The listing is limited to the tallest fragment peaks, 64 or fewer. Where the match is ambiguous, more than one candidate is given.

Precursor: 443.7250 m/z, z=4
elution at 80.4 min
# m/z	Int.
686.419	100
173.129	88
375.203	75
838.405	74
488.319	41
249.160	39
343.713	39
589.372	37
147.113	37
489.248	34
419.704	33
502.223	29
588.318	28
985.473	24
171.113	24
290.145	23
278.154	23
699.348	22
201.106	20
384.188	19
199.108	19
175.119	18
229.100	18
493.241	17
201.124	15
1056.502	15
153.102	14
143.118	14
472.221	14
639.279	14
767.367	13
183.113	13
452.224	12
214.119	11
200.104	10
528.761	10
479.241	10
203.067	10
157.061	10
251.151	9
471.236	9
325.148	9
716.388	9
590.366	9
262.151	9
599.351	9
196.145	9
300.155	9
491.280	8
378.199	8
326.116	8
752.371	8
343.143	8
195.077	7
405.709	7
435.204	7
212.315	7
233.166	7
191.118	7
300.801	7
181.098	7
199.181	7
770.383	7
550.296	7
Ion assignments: 147.113 y1 | 278.154 y2 | 375.203 y3 | 489.248 y4 | 588.318 y5 | 452.224 b4 | 767.367 b7 | 384.188 b7^2 | 838.405 b8 | 419.704 b8^2 | 985.473 b9 | 493.241 b9^2 | 1056.502 b10 | 528.761 b10^2 | 699.348 b13^2 | 471.236 y4-H2O | 472.221 y4-NH3 | 770.383 y7-NH3 | 435.204 b4-NH3 | 343.143 int(NPM)
Peptide call: KGEHLSDAFAQVNPMK
Confidence: 0.99
Calculated monoisotopic mass: 1770.8723 Da
Precursor mass error: -0.8 ppm
Share of listed intensity explained: 38%
Cleavages seen: 10 of 15
Measured neutral mass: 1770.871 Da

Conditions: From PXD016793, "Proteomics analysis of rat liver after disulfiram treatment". Taxonomy: Rattus norvegicus. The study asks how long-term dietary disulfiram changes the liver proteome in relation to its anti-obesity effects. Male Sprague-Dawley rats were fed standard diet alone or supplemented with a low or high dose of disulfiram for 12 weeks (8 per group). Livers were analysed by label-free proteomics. Sample details: strain: Sprague-Dawley; material: liver; treatment: disulfiram; dose: 100 mg/kg body weight; medium: standard diet; time: 12 weeks. The enzyme used for digestion was trypsin. The spectra come from Q Exactive, and fragmentation was by HCD.